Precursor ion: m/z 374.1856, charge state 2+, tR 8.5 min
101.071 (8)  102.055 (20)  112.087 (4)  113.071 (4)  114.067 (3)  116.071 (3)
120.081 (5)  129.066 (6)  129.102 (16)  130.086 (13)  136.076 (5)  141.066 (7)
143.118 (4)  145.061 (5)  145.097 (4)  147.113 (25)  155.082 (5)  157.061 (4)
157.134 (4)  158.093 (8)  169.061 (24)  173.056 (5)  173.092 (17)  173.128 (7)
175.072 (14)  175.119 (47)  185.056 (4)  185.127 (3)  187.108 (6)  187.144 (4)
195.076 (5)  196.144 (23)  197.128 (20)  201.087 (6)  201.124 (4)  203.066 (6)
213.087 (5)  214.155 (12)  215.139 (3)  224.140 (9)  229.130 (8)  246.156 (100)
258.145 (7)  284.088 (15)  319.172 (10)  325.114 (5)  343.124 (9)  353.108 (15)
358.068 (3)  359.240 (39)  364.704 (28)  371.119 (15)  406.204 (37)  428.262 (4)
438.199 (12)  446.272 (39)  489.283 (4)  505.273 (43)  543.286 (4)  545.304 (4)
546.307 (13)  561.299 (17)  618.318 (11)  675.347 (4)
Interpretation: EGDSLAR
ID confidence: firm
Molecular formula: C29H50N10O13
Intensity explained: 50%
Bond coverage: 6 of 6
Source protein: NAD(P)H-quinone oxidoreductase subunit H, chloroplastic (ndhH, P12131)
Protein positions: 253-259
Organism: Marchantia polymorpha
Residues whose order the peaks leave open: none
Interpreted peaks:
ion	m/z
a1	102.06
imm R-17	112.09
internal GD-28	145.06
internal LA-28	157.13
y1-17	158.09
b2-18	169.06
internal GD	173.06
internal SL-28	173.13
internal DS-28	175.07
y1	175.12
internal DS-18	185.06
internal LA	185.13
internal SL	201.12
internal DS	203.07
y2-17	229.13
y2	246.16
b3-18	284.09
y3	359.24
b4-18	371.12
y4-18	428.26
y4	446.27
y5-18	543.29
y5	561.30
y6	618.32

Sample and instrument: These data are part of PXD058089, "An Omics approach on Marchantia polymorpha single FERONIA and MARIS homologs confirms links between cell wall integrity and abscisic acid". Species of origin: Marchantia polymorpha. Sample conditions: run type: fraction series; material: thallus with rhizoids; pooled conditions: Tak-1, Tak-2, Mpfer-1, Mpmri-1; extract: strong cation exchange fractionation; fraction: SCX fraction 5. Proteins were subjected to digestion with trypsin. The instrument was Q Exactive Plus, and the fragmentation method was HCD.